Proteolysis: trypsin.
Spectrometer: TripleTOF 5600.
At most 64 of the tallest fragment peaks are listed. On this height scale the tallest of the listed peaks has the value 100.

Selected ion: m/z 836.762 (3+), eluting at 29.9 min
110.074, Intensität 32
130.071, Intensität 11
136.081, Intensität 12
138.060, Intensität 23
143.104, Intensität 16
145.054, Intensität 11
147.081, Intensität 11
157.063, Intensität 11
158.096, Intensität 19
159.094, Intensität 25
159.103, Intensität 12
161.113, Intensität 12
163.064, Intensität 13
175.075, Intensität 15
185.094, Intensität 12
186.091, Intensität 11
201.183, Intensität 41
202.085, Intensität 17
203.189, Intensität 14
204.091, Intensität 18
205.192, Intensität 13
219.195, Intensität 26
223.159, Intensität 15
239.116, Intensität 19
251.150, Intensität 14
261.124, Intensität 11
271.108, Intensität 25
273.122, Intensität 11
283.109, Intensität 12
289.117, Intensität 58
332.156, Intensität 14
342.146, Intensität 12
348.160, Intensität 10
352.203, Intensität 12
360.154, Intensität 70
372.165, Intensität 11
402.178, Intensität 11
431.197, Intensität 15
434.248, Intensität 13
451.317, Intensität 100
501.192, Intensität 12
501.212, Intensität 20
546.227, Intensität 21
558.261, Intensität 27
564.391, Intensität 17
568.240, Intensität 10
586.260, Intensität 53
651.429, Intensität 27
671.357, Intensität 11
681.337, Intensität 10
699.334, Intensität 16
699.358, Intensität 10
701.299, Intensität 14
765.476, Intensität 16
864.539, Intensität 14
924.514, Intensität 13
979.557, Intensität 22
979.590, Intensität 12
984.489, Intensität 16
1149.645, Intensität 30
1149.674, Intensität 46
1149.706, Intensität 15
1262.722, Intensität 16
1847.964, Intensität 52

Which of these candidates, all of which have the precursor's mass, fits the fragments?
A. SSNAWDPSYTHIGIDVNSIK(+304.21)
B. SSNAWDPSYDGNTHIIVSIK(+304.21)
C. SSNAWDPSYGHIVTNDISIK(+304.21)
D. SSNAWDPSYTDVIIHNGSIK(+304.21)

Candidate A. Matched b and y fragment ions: 12 for A, 8 for B, 8 for C and 8 for D.

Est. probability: 0.99
Fragment annotation:
b2-H2O	157.063
immonium W	159.094
b2	175.075
a3	261.124
b3-H2O	271.108
b3	289.117
a4	332.156
b4-H2O	342.146
b4	360.154
internal NAW	372.165
internal YTH	402.178
y1	451.317
b5	546.227
y2	564.391
internal PSYTH	586.260
y3	651.429
y4	765.476
y5	864.539
y14^2+	924.514
y6	979.557
y8	1149.674